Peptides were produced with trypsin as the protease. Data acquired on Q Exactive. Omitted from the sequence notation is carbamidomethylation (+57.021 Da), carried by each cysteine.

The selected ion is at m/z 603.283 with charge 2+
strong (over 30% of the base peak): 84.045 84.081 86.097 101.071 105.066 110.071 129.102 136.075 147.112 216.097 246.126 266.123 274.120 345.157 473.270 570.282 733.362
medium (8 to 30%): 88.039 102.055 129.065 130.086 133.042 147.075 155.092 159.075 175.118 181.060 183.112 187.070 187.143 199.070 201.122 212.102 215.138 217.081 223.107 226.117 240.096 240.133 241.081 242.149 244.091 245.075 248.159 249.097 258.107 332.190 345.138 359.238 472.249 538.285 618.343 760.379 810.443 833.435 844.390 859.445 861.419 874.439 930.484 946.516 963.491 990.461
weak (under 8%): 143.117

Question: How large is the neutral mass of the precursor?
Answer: Multiplying (m/z − 1.00728) by 2 gives a neutral mass of 1204.551 Da.

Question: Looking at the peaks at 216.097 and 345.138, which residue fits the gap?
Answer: The spacing of 129.041 matches glutamate (E), whose residue mass is 129.043.

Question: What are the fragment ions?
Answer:
Imm-E-H2O	84.045
Imm-L/I	86.097
Imm-D	88.039
Imm-Q	101.071
Imm-E	102.055
y1	175.118
b2-NH3	199.070
b2	216.097
int GAD	244.091
b3	345.138
y3	359.238
y7	733.362
y8-NH3	844.390
y8	861.419
y9	990.461

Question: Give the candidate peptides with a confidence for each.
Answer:
1. SQEQMGADIAR: 99%